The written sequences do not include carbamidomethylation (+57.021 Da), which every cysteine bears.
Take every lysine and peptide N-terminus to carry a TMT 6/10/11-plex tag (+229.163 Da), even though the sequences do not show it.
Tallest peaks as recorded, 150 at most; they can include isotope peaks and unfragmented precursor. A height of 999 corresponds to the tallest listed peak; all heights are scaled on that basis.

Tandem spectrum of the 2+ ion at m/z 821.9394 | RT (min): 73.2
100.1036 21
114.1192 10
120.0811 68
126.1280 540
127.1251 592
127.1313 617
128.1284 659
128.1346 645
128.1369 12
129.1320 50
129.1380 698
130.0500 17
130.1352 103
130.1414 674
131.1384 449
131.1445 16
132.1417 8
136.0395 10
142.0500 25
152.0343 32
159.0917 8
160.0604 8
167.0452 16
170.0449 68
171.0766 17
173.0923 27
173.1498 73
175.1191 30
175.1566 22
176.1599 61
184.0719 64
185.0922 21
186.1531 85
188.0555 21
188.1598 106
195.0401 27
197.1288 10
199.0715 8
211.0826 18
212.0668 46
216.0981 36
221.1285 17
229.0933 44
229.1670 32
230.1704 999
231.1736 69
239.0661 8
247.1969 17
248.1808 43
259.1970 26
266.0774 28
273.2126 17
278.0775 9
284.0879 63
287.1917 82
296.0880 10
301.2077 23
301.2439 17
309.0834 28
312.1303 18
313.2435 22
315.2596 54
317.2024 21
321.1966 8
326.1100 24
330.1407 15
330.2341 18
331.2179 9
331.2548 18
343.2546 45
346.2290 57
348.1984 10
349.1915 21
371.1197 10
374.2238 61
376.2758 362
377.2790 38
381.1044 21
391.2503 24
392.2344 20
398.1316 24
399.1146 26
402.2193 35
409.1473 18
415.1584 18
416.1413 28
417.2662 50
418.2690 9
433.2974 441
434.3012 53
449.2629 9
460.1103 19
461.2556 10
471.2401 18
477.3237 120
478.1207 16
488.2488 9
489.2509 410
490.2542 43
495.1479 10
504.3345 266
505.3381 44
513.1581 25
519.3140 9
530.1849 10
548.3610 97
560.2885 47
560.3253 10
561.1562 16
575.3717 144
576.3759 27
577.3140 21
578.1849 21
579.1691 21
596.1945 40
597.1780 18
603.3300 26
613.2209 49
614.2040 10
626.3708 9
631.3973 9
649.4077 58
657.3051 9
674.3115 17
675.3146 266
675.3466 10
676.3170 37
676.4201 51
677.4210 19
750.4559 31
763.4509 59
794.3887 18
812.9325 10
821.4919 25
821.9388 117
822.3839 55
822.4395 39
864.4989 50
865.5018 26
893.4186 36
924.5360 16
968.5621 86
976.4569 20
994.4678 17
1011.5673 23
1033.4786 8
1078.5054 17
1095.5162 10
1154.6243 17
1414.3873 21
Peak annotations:
376.2758	y1 +K
477.3237	y2 +T
548.3610	y3 +A
649.4077	y4 +T
750.4559	y5 +T
968.5621	y7 +FA
1154.6243	y9 +AD
287.1917	b1 +G
374.2238	b2 +S
489.2509	b3 +D
560.2885	b4 +A
675.3146	b5 +D
893.4186	b7 +FA
994.4678	b8 +T
1095.5162	b9 +T
631.3973	y4-18
471.2401	b3-18
657.3051	b5-18
976.4569	b8-18
259.1970	a1
346.2290	a2
461.2556	a3
812.9325	precursor-18^2
821.9388	precursor^2
120.0811	imm F
230.1704	whole tag
126.1280	tag reporter
127.1251	tag reporter
127.1313	tag reporter
128.1284	tag reporter
128.1346	tag reporter
128.1369	tag reporter
129.1320	tag reporter
129.1380	tag reporter
130.1352	tag reporter
130.1414	tag reporter
131.1384	tag reporter
131.1445	tag reporter
132.1417	tag reporter M+1
231.1736	whole tag M+1
377.2790	y1 M+1
490.2542	b3 M+1
676.3170	b5 M+1
822.4395	precursor^2 M+1
Match: GSDADFATTATK
Confidence: firm
Modified residues: only the fixed ones
Precursor error: +1.6 ppm
Matched intensity: 70%
Backbone bonds with an ion: 10 of 11
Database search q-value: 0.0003
Protein: PPM-type phosphatase domain-containing protein (EMIHUDRAFT_436621, R1E4Z4)
Organism: Emiliania huxleyi
Observed mass: 1641.864 Da
Residues whose order the peaks leave open: F6-A7

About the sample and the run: Source organism: Emiliania huxleyi. Digested with trypsin. Instrument = Q Exactive HF; fragmentation = HCD.